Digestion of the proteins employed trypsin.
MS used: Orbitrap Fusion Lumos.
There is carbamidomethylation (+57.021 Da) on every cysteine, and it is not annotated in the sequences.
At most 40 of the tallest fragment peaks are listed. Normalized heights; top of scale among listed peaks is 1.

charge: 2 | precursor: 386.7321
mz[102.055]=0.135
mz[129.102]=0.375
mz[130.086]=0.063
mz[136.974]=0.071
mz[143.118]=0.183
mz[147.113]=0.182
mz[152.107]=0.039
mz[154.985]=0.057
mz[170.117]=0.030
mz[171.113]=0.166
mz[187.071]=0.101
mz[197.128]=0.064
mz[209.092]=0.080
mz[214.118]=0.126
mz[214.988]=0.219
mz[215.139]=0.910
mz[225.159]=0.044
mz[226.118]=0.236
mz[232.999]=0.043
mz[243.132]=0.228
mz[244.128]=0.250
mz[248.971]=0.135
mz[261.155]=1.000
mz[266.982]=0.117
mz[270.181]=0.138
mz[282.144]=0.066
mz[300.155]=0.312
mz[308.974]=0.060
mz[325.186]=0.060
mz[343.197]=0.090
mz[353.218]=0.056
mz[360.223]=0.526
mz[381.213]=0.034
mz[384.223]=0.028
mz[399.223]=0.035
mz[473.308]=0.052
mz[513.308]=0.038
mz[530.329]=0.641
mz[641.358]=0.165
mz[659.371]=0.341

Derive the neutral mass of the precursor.
First m/z − 1.00728, then × 2: 771.450 Da.

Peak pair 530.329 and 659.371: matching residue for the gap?
The peaks are 129.042 apart, matching glutamate (E) with residue mass 129.043.

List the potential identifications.
LEGIVNK, 0.99

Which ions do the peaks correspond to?
102.055 = immonium E; 129.102 = y1-H2O; 130.086 = y1-NH3; 143.118 = int(GI-CO); 147.113 = y1; 171.113 = int(GI); 187.071 = int(EG); 214.118 = int(VN); 215.139 = a2; 243.132 = b2; 244.128 = y2-NH3; 261.155 = y2; 270.181 = int(GIV); 282.144 = b3-H2O; 300.155 = b3; 343.197 = y3-NH3; 360.223 = y3; 384.223 = int(GIVN); 399.223 = int(EGIV); 473.308 = y4; 530.329 = y5; 641.358 = y6-H2O; 659.371 = y6

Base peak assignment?
The peak at m/z 261.155 is assigned to y2, which represents the last 2 residues (NK), charge 1+.

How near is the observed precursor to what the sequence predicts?
Error in ppm: +0.8 (calculated m/z 386.7318).